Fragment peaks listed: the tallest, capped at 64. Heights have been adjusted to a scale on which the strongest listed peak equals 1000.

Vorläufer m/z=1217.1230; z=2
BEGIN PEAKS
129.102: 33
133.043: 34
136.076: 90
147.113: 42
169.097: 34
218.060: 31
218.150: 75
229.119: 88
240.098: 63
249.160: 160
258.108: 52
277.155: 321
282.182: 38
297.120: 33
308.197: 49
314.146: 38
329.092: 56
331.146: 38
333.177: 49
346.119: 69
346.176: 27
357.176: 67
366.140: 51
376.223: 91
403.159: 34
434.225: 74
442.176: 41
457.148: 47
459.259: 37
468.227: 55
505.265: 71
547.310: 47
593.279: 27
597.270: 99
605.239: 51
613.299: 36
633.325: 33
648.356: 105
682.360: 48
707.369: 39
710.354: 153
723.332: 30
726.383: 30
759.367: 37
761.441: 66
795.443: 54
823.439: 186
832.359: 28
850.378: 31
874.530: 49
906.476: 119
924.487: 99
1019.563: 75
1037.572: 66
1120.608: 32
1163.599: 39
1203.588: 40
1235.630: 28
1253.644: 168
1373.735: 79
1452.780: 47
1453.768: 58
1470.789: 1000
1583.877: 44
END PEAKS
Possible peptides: {"YLVEQGC[Carbamidomethyl]IPPLC[Carbamidomethyl]ELLTLTDAK": "secure, 99%"}
Modified residues: carbamidomethylation on C7 and carbamidomethylation on C12; Chemical formula: C108H177N25O34S2; Calculated monoisotopic mass: 2432.2331 Da; Error: -0.7 ppm; Bonds covered: 16 of 20; Protein's organism: Spodoptera frugiperda; Stretches of unproven order: Y1-L2, G6-C7, P10-L11, C12-E13
Peak assignments: 129.102 = y1-H2O | 133.043 = immonium C(cam) | 136.076 = immonium Y | 147.113 = y1 | 218.060 = internal GC[Carbamidomethyl] | 218.150 = y2 | 229.119 = internal VE | 240.098 = internal EQ-H2O | 249.160 = a2 | 258.108 = internal EQ | 277.155 = b2 | 308.197 = internal IPP | 331.146 = internal GC[Carbamidomethyl]I | 333.177 = y3 | 346.119 = internal QGC[Carbamidomethyl] | 357.176 = internal VEQ | 376.223 = b3 | 434.225 = y4 | 468.227 = internal C[Carbamidomethyl]IPP | 505.265 = b4 | 547.310 = y5 | 597.270 = internal PPLC[Carbamidomethyl]E | 613.299 = internal PLC[Carbamidomethyl]EL | 633.325 = b5 | 648.356 = y6 | 710.354 = internal PPLC[Carbamidomethyl]EL | 726.383 = internal PLC[Carbamidomethyl]ELL | 761.441 = y7 | 832.359 = b7-H2O | 850.378 = b7 | 874.530 = y8 | 1163.599 = y10 | 1373.735 = y12 | 1452.780 = y13-H2O | 1453.768 = y13-NH3 | 1470.789 = y13 | 1583.877 = y14

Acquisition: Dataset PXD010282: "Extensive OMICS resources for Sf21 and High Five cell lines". Species listed for the study: Spodoptera frugiperda and Trichoplusia ni. Sample conditions: strain: Sf21; material: cells; extract: tryptic peptides, high pH reversed-phase prefractionated; method: MaxQuant Andromeda peak list, HCD FTMS. enzyme=trypsin. Fragment m/z values are singly charged equivalents where a charge could be assigned, and as recorded otherwise.